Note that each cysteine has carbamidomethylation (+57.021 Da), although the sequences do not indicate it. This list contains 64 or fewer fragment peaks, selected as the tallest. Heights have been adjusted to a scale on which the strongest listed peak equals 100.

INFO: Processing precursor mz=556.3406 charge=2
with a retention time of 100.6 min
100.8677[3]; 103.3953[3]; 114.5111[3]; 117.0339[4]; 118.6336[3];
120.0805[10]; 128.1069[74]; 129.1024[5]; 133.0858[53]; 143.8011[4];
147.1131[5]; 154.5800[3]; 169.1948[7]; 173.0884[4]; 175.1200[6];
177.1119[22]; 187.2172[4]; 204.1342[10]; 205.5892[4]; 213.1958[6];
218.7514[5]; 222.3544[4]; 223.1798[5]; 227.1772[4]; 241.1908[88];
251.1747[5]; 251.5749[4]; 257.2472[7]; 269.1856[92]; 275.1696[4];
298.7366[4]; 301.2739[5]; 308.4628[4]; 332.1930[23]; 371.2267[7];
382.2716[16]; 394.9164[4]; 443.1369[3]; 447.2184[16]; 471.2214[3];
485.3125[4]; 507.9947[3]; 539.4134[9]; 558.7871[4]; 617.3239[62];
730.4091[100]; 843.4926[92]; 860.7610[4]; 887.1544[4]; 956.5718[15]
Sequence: [+42.0106]-ILILGLDGAGK
Match probability: 99%
Runners-up: none in contention
Precursor error: +1.6 ppm
Bonds covered: 9 of 10
Residues whose order the peaks leave open: G5-L6
Identified fragments: a(1) 128.1069, y(1)-H2O 129.1024, y(1) 147.1131, y(2) 204.1342, int LI 227.1772, a(2) 241.1908, b(2)-H2O 251.1747, b(2) 269.1856, y(3) 275.1696, y(4) 332.1930, b(3) 382.2716, y(5) 447.2184, y(7) 617.3239, y(8) 730.4091, y(9) 843.4926, y(10) 956.5718

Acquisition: The sample is from Homo sapiens. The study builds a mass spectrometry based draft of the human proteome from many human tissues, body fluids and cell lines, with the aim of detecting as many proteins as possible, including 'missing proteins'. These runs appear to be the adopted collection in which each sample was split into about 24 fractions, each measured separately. Digest: trypsin. Spectra were acquired by HCD fragmentation.